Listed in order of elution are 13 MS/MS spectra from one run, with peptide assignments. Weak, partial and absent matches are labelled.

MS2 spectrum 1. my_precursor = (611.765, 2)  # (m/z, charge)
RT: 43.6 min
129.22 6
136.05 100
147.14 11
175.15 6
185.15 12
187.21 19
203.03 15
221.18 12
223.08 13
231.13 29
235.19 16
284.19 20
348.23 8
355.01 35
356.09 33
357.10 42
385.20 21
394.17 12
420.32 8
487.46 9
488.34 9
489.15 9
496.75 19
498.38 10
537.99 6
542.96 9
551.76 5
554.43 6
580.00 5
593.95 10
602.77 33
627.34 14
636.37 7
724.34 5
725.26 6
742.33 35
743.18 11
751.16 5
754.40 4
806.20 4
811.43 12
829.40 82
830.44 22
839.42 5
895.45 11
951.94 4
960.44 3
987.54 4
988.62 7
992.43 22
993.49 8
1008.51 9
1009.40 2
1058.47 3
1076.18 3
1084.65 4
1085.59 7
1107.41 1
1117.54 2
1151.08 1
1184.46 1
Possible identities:
1. DDYSDEITHK: 0.99
Molecular formula: C51H75N13O22
Bonds covered: 9 of 9
Ions assigned:
129.22 6 <y1-H2O>
136.05 100 <immonium Y>
147.14 11 <y1>
175.15 6 <?>
185.15 12 <?>
187.21 19 <?>
203.03 15 <a2>
221.18 12 <?>
223.08 13 <?>
231.13 29 <b2>
235.19 16 <?>
284.19 20 <y2>
348.23 8 <?>
355.01 35 <?>
356.09 33 <?>
357.10 42 <?>
385.20 21 <y3>
394.17 12 <b3>
420.32 8 <?>
487.46 9 <?>
488.34 9 <?>
489.15 9 <?>
496.75 19 <y8^2+>
498.38 10 <y4>
537.99 6 <?>
542.96 9 <?>
551.76 5 <?>
554.43 6 <y9^2+>
580.00 5 <?>
593.95 10 <?>
602.77 33 <prec-H2O^2+>
627.34 14 <y5>
636.37 7 <?>
724.34 5 <y6-H2O>
725.26 6 <b6>
742.33 35 <y6>
743.18 11 <y6 M+1>
751.16 5 <?>
754.40 4 <?>
806.20 4 <?>
811.43 12 <y7-H2O>
829.40 82 <y7>
830.44 22 <y7 M+1>
839.42 5 <?>
895.45 11 <?>
951.94 4 <?>
960.44 3 <?>
987.54 4 <?>
988.62 7 <?>
992.43 22 <y8>
993.49 8 <y8 M+1>
1008.51 9 <?>
1009.40 2 <?>
1058.47 3 <b9-H2O>
1076.18 3 <?>
1084.65 4 <?>
1085.59 7 <?>
1107.41 1 <y9>
1117.54 2 <?>
1151.08 1 <?>
1184.46 1 <?>

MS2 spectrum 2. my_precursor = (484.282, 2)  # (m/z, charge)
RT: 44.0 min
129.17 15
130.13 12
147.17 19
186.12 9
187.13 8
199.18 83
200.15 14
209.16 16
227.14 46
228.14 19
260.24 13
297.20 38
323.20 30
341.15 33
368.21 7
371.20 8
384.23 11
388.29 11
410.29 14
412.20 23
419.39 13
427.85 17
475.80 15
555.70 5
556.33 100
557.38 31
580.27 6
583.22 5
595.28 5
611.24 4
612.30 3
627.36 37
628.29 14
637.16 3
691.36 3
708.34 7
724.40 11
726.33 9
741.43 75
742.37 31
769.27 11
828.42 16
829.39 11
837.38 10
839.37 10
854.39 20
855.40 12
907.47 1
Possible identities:
1. (+26)-ISNAPAQIK: 0.55
Ions assigned:
129.17 15 <y1-H2O>
130.13 12 <?>
147.17 19 <y1>
186.12 9 <?>
187.13 8 <?>
199.18 83 <a2>
200.15 14 <?>
209.16 16 <b2-H2O>
227.14 46 <b2>
228.14 19 <?>
260.24 13 <y2>
297.20 38 <?>
323.20 30 <b3-H2O>
341.15 33 <b3>
368.21 7 <?>
371.20 8 <y3-NH3 or y7^2+>
384.23 11 <a4>
388.29 11 <y3>
410.29 14 <?>
412.20 23 <b4>
419.39 13 <?>
427.85 17 <?>
475.80 15 <?>
555.70 5 <?>
556.33 100 <y5>
557.38 31 <y5 M+1>
580.27 6 <b6>
583.22 5 <?>
595.28 5 <?>
611.24 4 <?>
612.30 3 <?>
627.36 37 <y6>
628.29 14 <y6 M+1>
637.16 3 <?>
691.36 3 <b7-NH3>
708.34 7 <b7>
724.40 11 <y7-NH3>
726.33 9 <?>
741.43 75 <y7>
742.37 31 <y7 M+1>
769.27 11 <?>
828.42 16 <y8>
829.39 11 <y8 M+1>
837.38 10 <?>
839.37 10 <?>
854.39 20 <?>
855.40 12 <?>
907.47 1 <?>

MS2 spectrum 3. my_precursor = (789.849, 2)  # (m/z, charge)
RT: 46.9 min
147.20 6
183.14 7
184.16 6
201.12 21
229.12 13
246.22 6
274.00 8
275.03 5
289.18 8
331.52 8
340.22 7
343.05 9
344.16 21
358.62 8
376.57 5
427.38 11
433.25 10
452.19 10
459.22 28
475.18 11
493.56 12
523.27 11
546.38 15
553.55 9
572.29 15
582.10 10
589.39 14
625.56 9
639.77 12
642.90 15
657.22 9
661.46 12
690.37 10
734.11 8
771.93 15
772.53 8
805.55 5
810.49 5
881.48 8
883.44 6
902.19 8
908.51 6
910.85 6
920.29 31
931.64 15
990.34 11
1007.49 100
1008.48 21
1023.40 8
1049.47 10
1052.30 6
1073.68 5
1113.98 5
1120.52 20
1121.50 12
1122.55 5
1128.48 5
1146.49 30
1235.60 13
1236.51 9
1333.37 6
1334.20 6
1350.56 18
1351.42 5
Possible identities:
1. DLN(deam)DLSETTNGENR: 0.98
Molecular formula: C61H99N19O30
Bonds covered: 9 of 13
Ions assigned:
147.20 6 <?>
183.14 7 <?>
184.16 6 <?>
201.12 21 <a2>
229.12 13 <b2>
246.22 6 <?>
274.00 8 <?>
275.03 5 <?>
289.18 8 <y2>
331.52 8 <?>
340.22 7 <?>
343.05 9 <?>
344.16 21 <b3>
358.62 8 <?>
376.57 5 <?>
427.38 11 <?>
433.25 10 <?>
452.19 10 <?>
459.22 28 <b4>
475.18 11 <y4>
493.56 12 <?>
523.27 11 <?>
546.38 15 <?>
553.55 9 <?>
572.29 15 <b5>
582.10 10 <?>
589.39 14 <y5>
625.56 9 <?>
639.77 12 <?>
642.90 15 <?>
657.22 9 <?>
661.46 12 <?>
690.37 10 <y6>
734.11 8 <?>
771.93 15 <?>
772.53 8 <?>
805.55 5 <?>
810.49 5 <?>
881.48 8 <?>
883.44 6 <?>
902.19 8 <?>
908.51 6 <?>
910.85 6 <?>
920.29 31 <y8>
931.64 15 <?>
990.34 11 <b9>
1007.49 100 <y9>
1008.48 21 <y9 M+1>
1023.40 8 <?>
1049.47 10 <?>
1052.30 6 <?>
1073.68 5 <?>
1113.98 5 <?>
1120.52 20 <y10>
1121.50 12 <y10 M+1>
1122.55 5 <?>
1128.48 5 <?>
1146.49 30 <?>
1235.60 13 <y11>
1236.51 9 <y11 M+1>
1333.37 6 <?>
1334.20 6 <?>
1350.56 18 <y12>
1351.42 5 <y12 M+1>

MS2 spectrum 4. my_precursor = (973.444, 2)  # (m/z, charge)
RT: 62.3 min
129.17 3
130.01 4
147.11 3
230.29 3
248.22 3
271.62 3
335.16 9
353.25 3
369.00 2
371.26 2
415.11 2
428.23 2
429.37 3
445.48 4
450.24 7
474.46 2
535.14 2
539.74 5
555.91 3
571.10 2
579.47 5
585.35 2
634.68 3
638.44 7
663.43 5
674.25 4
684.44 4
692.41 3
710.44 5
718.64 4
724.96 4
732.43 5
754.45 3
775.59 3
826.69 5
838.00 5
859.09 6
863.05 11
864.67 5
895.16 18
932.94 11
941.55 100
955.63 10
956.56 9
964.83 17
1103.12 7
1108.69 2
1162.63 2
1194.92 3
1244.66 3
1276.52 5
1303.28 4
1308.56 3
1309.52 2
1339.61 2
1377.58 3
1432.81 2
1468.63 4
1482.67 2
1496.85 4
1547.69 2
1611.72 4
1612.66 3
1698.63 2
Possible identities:
1. (ac)-DNPLRPEEM(ox)NLEDSTK: 0.85
Molecular formula: C79H128N22O33S
Bonds covered: 10 of 15
Ions assigned:
129.17 3 <y1-H2O>
130.01 4 <?>
147.11 3 <y1>
230.29 3 <y2-H2O>
248.22 3 <y2>
271.62 3 <?>
335.16 9 <y3>
353.25 3 <?>
369.00 2 <?>
371.26 2 <?>
415.11 2 <?>
428.23 2 <?>
429.37 3 <?>
445.48 4 <?>
450.24 7 <y4>
474.46 2 <?>
535.14 2 <?>
539.74 5 <?>
555.91 3 <?>
571.10 2 <?>
579.47 5 <y5>
585.35 2 <?>
634.68 3 <?>
638.44 7 <b5>
663.43 5 <?>
674.25 4 <y6-H2O>
684.44 4 <?>
692.41 3 <y6>
710.44 5 <?>
718.64 4 <?>
724.96 4 <?>
732.43 5 <?>
754.45 3 <?>
775.59 3 <?>
826.69 5 <?>
838.00 5 <y14^2+>
859.09 6 <?>
863.05 11 <?>
864.67 5 <b7>
895.16 18 <y15^2+>
932.94 11 <?>
941.55 100 <?>
955.63 10 <?>
956.56 9 <?>
964.83 17 <prec-H2O^2+>
1103.12 7 <?>
1108.69 2 <?>
1162.63 2 <?>
1194.92 3 <?>
1244.66 3 <?>
1276.52 5 <?>
1303.28 4 <?>
1308.56 3 <y11>
1309.52 2 <y11 M+1>
1339.61 2 <?>
1377.58 3 <?>
1432.81 2 <?>
1468.63 4 <?>
1482.67 2 <?>
1496.85 4 <b12>
1547.69 2 <?>
1611.72 4 <b13>
1612.66 3 <b13 M+1>
1698.63 2 <b14>

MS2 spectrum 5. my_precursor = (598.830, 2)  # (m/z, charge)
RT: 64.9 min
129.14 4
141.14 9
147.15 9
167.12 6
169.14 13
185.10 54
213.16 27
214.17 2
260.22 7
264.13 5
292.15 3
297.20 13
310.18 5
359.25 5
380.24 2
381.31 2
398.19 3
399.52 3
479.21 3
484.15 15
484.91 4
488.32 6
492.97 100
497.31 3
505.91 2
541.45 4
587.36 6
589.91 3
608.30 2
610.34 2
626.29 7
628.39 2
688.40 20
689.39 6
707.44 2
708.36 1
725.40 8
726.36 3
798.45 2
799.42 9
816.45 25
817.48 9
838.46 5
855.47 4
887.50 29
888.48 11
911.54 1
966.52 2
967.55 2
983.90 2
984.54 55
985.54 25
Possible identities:
1. (+26)-DAPAQTVEVLK: 0.80
Ions assigned:
129.14 4 <y1-H2O>
141.14 9 <?>
147.15 9 <y1>
167.12 6 <?>
169.14 13 <?>
185.10 54 <a2>
213.16 27 <b2>
214.17 2 <?>
260.22 7 <y2>
264.13 5 <?>
292.15 3 <b3-H2O>
297.20 13 <?>
310.18 5 <b3>
359.25 5 <y3>
380.24 2 <?>
381.31 2 <?>
398.19 3 <?>
399.52 3 <?>
479.21 3 <?>
484.15 15 <?>
484.91 4 <?>
488.32 6 <y4>
492.97 100 <y9^2+>
497.31 3 <?>
505.91 2 <?>
541.45 4 <?>
587.36 6 <y5>
589.91 3 <prec-H2O^2+>
608.30 2 <?>
610.34 2 <b6>
626.29 7 <?>
628.39 2 <?>
688.40 20 <y6>
689.39 6 <y6 M+1>
707.44 2 <?>
708.36 1 <?>
725.40 8 <?>
726.36 3 <?>
798.45 2 <y7-H2O>
799.42 9 <y7-NH3>
816.45 25 <y7>
817.48 9 <y7 M+1>
838.46 5 <b8>
855.47 4 <?>
887.50 29 <y8>
888.48 11 <y8 M+1>
911.54 1 <?>
966.52 2 <y9-H2O>
967.55 2 <y9-NH3>
983.90 2 <?>
984.54 55 <y9>
985.54 25 <y9 M+1>

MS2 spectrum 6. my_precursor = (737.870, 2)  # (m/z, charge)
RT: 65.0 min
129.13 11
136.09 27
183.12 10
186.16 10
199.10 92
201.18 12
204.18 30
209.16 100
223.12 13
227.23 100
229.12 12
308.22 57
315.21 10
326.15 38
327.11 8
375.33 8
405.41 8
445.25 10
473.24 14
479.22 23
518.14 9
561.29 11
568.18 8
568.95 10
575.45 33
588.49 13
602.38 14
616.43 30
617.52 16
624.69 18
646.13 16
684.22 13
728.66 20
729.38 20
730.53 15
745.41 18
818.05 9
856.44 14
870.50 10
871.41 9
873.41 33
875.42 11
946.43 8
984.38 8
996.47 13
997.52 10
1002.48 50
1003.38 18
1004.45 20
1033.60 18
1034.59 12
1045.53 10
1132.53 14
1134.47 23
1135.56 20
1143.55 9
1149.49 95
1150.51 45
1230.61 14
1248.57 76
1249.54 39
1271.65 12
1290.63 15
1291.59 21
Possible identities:
1. (+26)-VTVFEQEHFQGK: 0.90
Bonds covered: 9 of 11
Ions assigned:
129.13 11 <y1-H2O>
136.09 27 <?>
183.12 10 <?>
186.16 10 <y2-H2O>
199.10 92 <a2>
201.18 12 <?>
204.18 30 <y2>
209.16 100 <b2-H2O>
223.12 13 <?>
227.23 100 <b2>
229.12 12 <?>
308.22 57 <b3-H2O>
315.21 10 <y3-NH3>
326.15 38 <b3>
327.11 8 <?>
375.33 8 <?>
405.41 8 <?>
445.25 10 <a4>
473.24 14 <b4>
479.22 23 <y4>
518.14 9 <?>
561.29 11 <?>
568.18 8 <?>
568.95 10 <?>
575.45 33 <y9^2+>
588.49 13 <?>
602.38 14 <b5>
616.43 30 <y5>
617.52 16 <?>
624.69 18 <?>
646.13 16 <?>
684.22 13 <?>
728.66 20 <?>
729.38 20 <?>
730.53 15 <?>
745.41 18 <y6>
818.05 9 <?>
856.44 14 <y7-NH3>
870.50 10 <?>
871.41 9 <?>
873.41 33 <y7>
875.42 11 <?>
946.43 8 <?>
984.38 8 <?>
996.47 13 <b8>
997.52 10 <?>
1002.48 50 <y8>
1003.38 18 <y8 M+1>
1004.45 20 <?>
1033.60 18 <?>
1034.59 12 <?>
1045.53 10 <?>
1132.53 14 <y9-NH3>
1134.47 23 <?>
1135.56 20 <?>
1143.55 9 <b9>
1149.49 95 <y9>
1150.51 45 <y9 M+1>
1230.61 14 <y10-H2O>
1248.57 76 <y10>
1249.54 39 <y10 M+1>
1271.65 12 <b10>
1290.63 15 <?>
1291.59 21 <?>

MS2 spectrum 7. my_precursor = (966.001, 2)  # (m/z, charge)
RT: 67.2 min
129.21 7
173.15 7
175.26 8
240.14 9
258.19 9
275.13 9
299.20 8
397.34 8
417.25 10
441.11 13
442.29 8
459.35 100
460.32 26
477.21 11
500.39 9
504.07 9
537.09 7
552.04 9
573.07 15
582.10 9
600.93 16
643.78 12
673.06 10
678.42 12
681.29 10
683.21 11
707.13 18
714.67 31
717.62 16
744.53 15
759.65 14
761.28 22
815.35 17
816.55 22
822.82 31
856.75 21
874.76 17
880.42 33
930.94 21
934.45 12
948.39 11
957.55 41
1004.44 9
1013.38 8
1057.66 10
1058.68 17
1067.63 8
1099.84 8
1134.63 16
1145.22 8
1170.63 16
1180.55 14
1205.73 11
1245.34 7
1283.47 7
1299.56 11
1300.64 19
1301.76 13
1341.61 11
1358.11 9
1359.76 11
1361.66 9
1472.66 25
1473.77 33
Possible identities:
1. ATN(deam)SEKEIELTAALPSQK: 0.90
Molecular formula: C82H139N21O32
Bonds covered: 10 of 17
Ions assigned:
129.21 7 <y1-H2O>
173.15 7 <b2>
175.26 8 <?>
240.14 9 <?>
258.19 9 <y2-NH3>
275.13 9 <y2>
299.20 8 <?>
397.34 8 <?>
417.25 10 <?>
441.11 13 <y4-H2O>
442.29 8 <?>
459.35 100 <y4>
460.32 26 <y4 M+1>
477.21 11 <?>
500.39 9 <?>
504.07 9 <b5>
537.09 7 <?>
552.04 9 <?>
573.07 15 <?>
582.10 9 <?>
600.93 16 <?>
643.78 12 <?>
673.06 10 <?>
678.42 12 <?>
681.29 10 <?>
683.21 11 <?>
707.13 18 <?>
714.67 31 <y13^2+ or y7>
717.62 16 <?>
744.53 15 <?>
759.65 14 <?>
761.28 22 <b7>
815.35 17 <y8>
816.55 22 <?>
822.82 31 <y15^2+>
856.75 21 <?>
874.76 17 <?>
880.42 33 <y16^2+>
930.94 21 <?>
934.45 12 <?>
948.39 11 <?>
957.55 41 <?>
1004.44 9 <?>
1013.38 8 <?>
1057.66 10 <y10>
1058.68 17 <?>
1067.63 8 <?>
1099.84 8 <?>
1134.63 16 <?>
1145.22 8 <?>
1170.63 16 <y11>
1180.55 14 <?>
1205.73 11 <?>
1245.34 7 <?>
1283.47 7 <?>
1299.56 11 <y12>
1300.64 19 <?>
1301.76 13 <?>
1341.61 11 <b13-H2O>
1358.11 9 <?>
1359.76 11 <b13>
1361.66 9 <?>
1472.66 25 <b14>
1473.77 33 <?>

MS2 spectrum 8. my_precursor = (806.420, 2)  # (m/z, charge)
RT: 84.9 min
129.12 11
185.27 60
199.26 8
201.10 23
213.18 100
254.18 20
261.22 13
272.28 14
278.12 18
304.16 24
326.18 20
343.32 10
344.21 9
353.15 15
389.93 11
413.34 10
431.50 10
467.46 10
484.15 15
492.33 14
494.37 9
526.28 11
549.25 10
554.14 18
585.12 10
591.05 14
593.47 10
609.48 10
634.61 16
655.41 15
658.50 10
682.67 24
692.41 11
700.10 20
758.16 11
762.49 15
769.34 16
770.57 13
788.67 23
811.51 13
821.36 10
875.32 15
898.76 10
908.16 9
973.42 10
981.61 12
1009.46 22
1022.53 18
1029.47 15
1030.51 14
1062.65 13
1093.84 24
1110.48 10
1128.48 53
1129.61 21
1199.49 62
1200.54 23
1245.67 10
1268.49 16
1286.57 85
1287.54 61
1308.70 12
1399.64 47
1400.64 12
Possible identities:
1. VLISATT(fo)ENTYLMK: 0.65
2. VLISAT(fo)TENTYLMK: 0.25
Ions assigned for the leading candidate:
129.12 11 <y1-H2O>
185.27 60 <a2>
199.26 8 <?>
201.10 23 <?>
213.18 100 <b2>
254.18 20 <?>
261.22 13 <?>
272.28 14 <?>
278.12 18 <y2>
304.16 24 <?>
326.18 20 <b3>
343.32 10 <?>
344.21 9 <?>
353.15 15 <?>
389.93 11 <?>
413.34 10 <b4>
431.50 10 <?>
467.46 10 <?>
484.15 15 <b5>
492.33 14 <?>
494.37 9 <?>
526.28 11 <?>
549.25 10 <?>
554.14 18 <y4>
585.12 10 <?>
591.05 14 <?>
593.47 10 <?>
609.48 10 <?>
634.61 16 <?>
655.41 15 <y5>
658.50 10 <?>
682.67 24 <?>
692.41 11 <?>
700.10 20 <?>
758.16 11 <?>
762.49 15 <?>
769.34 16 <y6>
770.57 13 <?>
788.67 23 <?>
811.51 13 <?>
821.36 10 <?>
875.32 15 <?>
898.76 10 <?>
908.16 9 <?>
973.42 10 <?>
981.61 12 <?>
1009.46 22 <y8-H2O>
1022.53 18 <?>
1029.47 15 <?>
1030.51 14 <?>
1062.65 13 <?>
1093.84 24 <?>
1110.48 10 <y9-H2O>
1128.48 53 <y9>
1129.61 21 <y9 M+1>
1199.49 62 <y10>
1200.54 23 <y10 M+1>
1245.67 10 <?>
1268.49 16 <?>
1286.57 85 <y11>
1287.54 61 <y11 M+1>
1308.70 12 <?>
1399.64 47 <y12>
1400.64 12 <y12 M+1>

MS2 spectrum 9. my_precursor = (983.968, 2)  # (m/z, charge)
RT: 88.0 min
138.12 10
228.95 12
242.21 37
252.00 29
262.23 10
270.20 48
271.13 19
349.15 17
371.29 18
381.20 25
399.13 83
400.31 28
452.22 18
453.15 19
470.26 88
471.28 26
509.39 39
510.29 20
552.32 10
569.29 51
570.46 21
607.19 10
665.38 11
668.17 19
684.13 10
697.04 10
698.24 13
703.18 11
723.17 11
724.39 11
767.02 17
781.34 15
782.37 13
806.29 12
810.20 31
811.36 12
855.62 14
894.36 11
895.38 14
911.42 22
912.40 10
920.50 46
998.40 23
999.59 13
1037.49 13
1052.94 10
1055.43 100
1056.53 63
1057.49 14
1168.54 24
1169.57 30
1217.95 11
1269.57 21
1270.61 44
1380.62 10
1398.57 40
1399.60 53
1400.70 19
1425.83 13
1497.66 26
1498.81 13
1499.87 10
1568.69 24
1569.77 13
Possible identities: not identified

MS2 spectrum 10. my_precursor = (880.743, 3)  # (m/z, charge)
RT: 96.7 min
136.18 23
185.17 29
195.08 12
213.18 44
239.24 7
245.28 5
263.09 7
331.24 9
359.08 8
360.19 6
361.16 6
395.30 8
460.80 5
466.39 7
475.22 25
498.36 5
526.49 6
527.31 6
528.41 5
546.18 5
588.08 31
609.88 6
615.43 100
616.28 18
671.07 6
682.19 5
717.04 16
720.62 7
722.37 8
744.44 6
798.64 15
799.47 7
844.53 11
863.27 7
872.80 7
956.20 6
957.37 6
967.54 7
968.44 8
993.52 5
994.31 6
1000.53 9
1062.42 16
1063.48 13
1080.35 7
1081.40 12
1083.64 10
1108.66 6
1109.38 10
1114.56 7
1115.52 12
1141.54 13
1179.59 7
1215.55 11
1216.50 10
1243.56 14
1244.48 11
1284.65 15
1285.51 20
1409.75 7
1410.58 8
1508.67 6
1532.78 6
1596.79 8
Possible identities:
1. (ac)-VAFDVDENLSVETANEHVYATM(ox)K: 0.85
Molecular formula: C114H174N28O42S
Bonds covered: 10 of 22
Ions assigned:
136.18 23 <immonium Y>
185.17 29 <a2>
195.08 12 <b2-H2O>
213.18 44 <b2>
239.24 7 <?>
245.28 5 <?>
263.09 7 <?>
331.24 9 <?>
359.08 8 <?>
360.19 6 <?>
361.16 6 <?>
395.30 8 <y3>
460.80 5 <?>
466.39 7 <y4>
475.22 25 <b4>
498.36 5 <?>
526.49 6 <?>
527.31 6 <?>
528.41 5 <?>
546.18 5 <?>
588.08 31 <?>
609.88 6 <?>
615.43 100 <?>
616.28 18 <?>
671.07 6 <?>
682.19 5 <?>
717.04 16 <?>
720.62 7 <?>
722.37 8 <b13-H2O^2+>
744.44 6 <?>
798.64 15 <y14^2+>
799.47 7 <?>
844.53 11 <?>
863.27 7 <?>
872.80 7 <?>
956.20 6 <?>
957.37 6 <?>
967.54 7 <y17-H2O^2+>
968.44 8 <?>
993.52 5 <?>
994.31 6 <y8>
1000.53 9 <?>
1062.42 16 <?>
1063.48 13 <?>
1080.35 7 <?>
1081.40 12 <?>
1083.64 10 <y19^2+>
1108.66 6 <y9>
1109.38 10 <?>
1114.56 7 <?>
1115.52 12 <b10-NH3>
1141.54 13 <?>
1179.59 7 <y10>
1215.55 11 <?>
1216.50 10 <?>
1243.56 14 <?>
1244.48 11 <?>
1284.65 15 <?>
1285.51 20 <?>
1409.75 7 <y12>
1410.58 8 <?>
1508.67 6 <y13>
1532.78 6 <b14>
1596.79 8 <?>

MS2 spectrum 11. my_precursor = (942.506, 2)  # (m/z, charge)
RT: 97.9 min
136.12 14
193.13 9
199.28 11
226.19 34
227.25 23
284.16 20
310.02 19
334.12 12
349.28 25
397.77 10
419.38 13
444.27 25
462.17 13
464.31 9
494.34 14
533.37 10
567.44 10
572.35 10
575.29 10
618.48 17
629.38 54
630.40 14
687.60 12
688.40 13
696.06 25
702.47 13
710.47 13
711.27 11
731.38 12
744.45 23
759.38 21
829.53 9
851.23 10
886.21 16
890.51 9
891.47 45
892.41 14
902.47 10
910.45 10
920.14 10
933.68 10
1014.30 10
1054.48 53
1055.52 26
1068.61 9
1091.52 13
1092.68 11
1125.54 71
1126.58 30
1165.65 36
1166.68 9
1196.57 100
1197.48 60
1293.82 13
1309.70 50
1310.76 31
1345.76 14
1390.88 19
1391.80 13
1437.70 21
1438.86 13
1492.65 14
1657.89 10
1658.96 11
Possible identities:
1. LLGYQLAAYFDK(cam)PTAR: 0.70
2. LLGYQLAAYFD(cam)KPTAR: 0.05
Ions assigned for the leading candidate:
136.12 14 <immonium Y>
193.13 9 <?>
199.28 11 <a2>
226.19 34 <?>
227.25 23 <?>
284.16 20 <b3>
310.02 19 <?>
334.12 12 <?>
349.28 25 <?>
397.77 10 <?>
419.38 13 <?>
444.27 25 <y4>
462.17 13 <?>
464.31 9 <?>
494.34 14 <?>
533.37 10 <?>
567.44 10 <?>
572.35 10 <?>
575.29 10 <b5>
618.48 17 <?>
629.38 54 <y5>
630.40 14 <y5 M+1>
687.60 12 <?>
688.40 13 <b6>
696.06 25 <?>
702.47 13 <?>
710.47 13 <y12-H2O^2+>
711.27 11 <?>
731.38 12 <a7>
744.45 23 <y6>
759.38 21 <b7>
829.53 9 <y14^2+>
851.23 10 <?>
886.21 16 <y15^2+>
890.51 9 <?>
891.47 45 <y7>
892.41 14 <y7 M+1>
902.47 10 <?>
910.45 10 <?>
920.14 10 <?>
933.68 10 <prec-H2O^2+>
1014.30 10 <?>
1054.48 53 <y8>
1055.52 26 <y8 M+1>
1068.61 9 <?>
1091.52 13 <?>
1092.68 11 <?>
1125.54 71 <y9>
1126.58 30 <y9 M+1>
1165.65 36 <?>
1166.68 9 <?>
1196.57 100 <y10>
1197.48 60 <y10 M+1>
1293.82 13 <?>
1309.70 50 <y11>
1310.76 31 <y11 M+1>
1345.76 14 <?>
1390.88 19 <?>
1391.80 13 <?>
1437.70 21 <y12>
1438.86 13 <y12 M+1>
1492.65 14 <?>
1657.89 10 <y14>
1658.96 11 <y14 M+1>

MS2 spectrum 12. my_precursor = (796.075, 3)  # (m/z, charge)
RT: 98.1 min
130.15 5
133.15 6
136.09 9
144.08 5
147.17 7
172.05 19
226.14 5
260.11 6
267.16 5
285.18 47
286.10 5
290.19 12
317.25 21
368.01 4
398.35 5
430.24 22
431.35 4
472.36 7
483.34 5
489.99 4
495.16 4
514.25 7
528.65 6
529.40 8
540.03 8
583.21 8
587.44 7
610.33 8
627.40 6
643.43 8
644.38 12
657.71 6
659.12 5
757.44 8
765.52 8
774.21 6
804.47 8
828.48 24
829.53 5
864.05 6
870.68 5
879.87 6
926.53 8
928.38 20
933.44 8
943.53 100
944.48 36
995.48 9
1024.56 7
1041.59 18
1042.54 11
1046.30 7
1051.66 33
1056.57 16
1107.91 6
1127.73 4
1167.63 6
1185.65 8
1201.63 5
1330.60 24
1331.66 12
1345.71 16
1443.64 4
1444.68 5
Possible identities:
1. NGLLTEHYIC(cam)EIN(deam)GQNVIGLK: 0.75
2. NGLLTEHYIC(cam)EINGQN(deam)VIGLK: 0.15
Ions assigned for the leading candidate:
130.15 5 <y1-NH3>
133.15 6 <?>
136.09 9 <immonium Y>
144.08 5 <a2>
147.17 7 <y1>
172.05 19 <b2>
226.14 5 <?>
260.11 6 <y2>
267.16 5 <b3-H2O>
285.18 47 <b3>
286.10 5 <?>
290.19 12 <?>
317.25 21 <y3>
368.01 4 <?>
398.35 5 <b4>
430.24 22 <y4>
431.35 4 <y4 M+1>
472.36 7 <y9^2+>
483.34 5 <?>
489.99 4 <?>
495.16 4 <?>
514.25 7 <?>
528.65 6 <?>
529.40 8 <y5>
540.03 8 <?>
583.21 8 <?>
587.44 7 <?>
610.33 8 <b6-H2O>
627.40 6 <?>
643.43 8 <y6>
644.38 12 <?>
657.71 6 <?>
659.12 5 <?>
757.44 8 <?>
765.52 8 <b7>
774.21 6 <?>
804.47 8 <?>
828.48 24 <y8>
829.53 5 <y8 M+1>
864.05 6 <?>
870.68 5 <?>
879.87 6 <y15^2+>
926.53 8 <y9-NH3>
928.38 20 <b8>
933.44 8 <?>
943.53 100 <y9>
944.48 36 <?>
995.48 9 <y17^2+>
1024.56 7 <b9-NH3>
1041.59 18 <b9>
1042.54 11 <b9 M+1>
1046.30 7 <?>
1051.66 33 <y18^2+>
1056.57 16 <y10>
1107.91 6 <?>
1127.73 4 <y20-H2O^2+>
1167.63 6 <y11-H2O>
1185.65 8 <y11>
1201.63 5 <b10>
1330.60 24 <b11>
1331.66 12 <b11 M+1>
1345.71 16 <y12>
1443.64 4 <b12>
1444.68 5 <?>

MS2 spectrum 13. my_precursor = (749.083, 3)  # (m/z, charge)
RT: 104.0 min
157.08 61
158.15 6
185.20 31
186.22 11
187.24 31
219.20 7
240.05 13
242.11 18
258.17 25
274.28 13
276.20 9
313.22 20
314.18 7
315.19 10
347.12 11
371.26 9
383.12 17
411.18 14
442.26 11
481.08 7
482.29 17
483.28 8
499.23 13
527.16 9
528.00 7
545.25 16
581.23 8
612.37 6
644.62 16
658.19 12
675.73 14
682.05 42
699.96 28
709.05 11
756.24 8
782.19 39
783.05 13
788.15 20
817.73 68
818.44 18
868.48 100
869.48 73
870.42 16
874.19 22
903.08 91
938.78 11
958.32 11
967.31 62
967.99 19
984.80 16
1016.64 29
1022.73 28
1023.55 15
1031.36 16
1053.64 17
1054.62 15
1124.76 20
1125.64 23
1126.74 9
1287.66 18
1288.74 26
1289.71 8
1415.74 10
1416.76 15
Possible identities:
1. ALQEGIAFQYAK(cam)PLLAAEVR: 0.75
Ions assigned:
157.08 61 <a2 or y1-H2O>
158.15 6 <?>
185.20 31 <b2>
186.22 11 <?>
187.24 31 <?>
219.20 7 <?>
240.05 13 <?>
242.11 18 <?>
258.17 25 <?>
274.28 13 <y2>
276.20 9 <?>
313.22 20 <b3>
314.18 7 <?>
315.19 10 <?>
347.12 11 <?>
371.26 9 <?>
383.12 17 <?>
411.18 14 <?>
442.26 11 <b4>
481.08 7 <b5-H2O>
482.29 17 <b5-NH3>
483.28 8 <?>
499.23 13 <b5>
527.16 9 <?>
528.00 7 <?>
545.25 16 <y5>
581.23 8 <?>
612.37 6 <b6>
644.62 16 <y11^2+>
658.19 12 <?>
675.73 14 <?>
682.05 42 <?>
699.96 28 <?>
709.05 11 <?>
756.24 8 <?>
782.19 39 <y13^2+>
783.05 13 <?>
788.15 20 <?>
817.73 68 <y14^2+>
818.44 18 <?>
868.48 100 <y8>
869.48 73 <?>
870.42 16 <?>
874.19 22 <y15^2+>
903.08 91 <?>
938.78 11 <?>
958.32 11 <?>
967.31 62 <y17^2+>
967.99 19 <?>
984.80 16 <?>
1016.64 29 <?>
1022.73 28 <?>
1023.55 15 <?>
1031.36 16 <y18^2+>
1053.64 17 <y9>
1054.62 15 <?>
1124.76 20 <y10>
1125.64 23 <?>
1126.74 9 <?>
1287.66 18 <y11>
1288.74 26 <?>
1289.71 8 <?>
1415.74 10 <y12>
1416.76 15 <?>

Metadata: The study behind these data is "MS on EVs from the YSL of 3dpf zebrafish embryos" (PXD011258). The analysed material came from Danio rerio. Embryos dissociated with collagenase I; exosomes isolated from supernatant by ultracentrifugation; GFP-trap enrichment; nanoLC C18 100 min gradient on Orbitrap Fusion, HCD with ion trap MS2. The peptides come from proteins digested with trypsin. MS/MS on LTQ Orbitrap, fragmentation by HCD. Expect fragment mass errors of up to 0.5 m/z.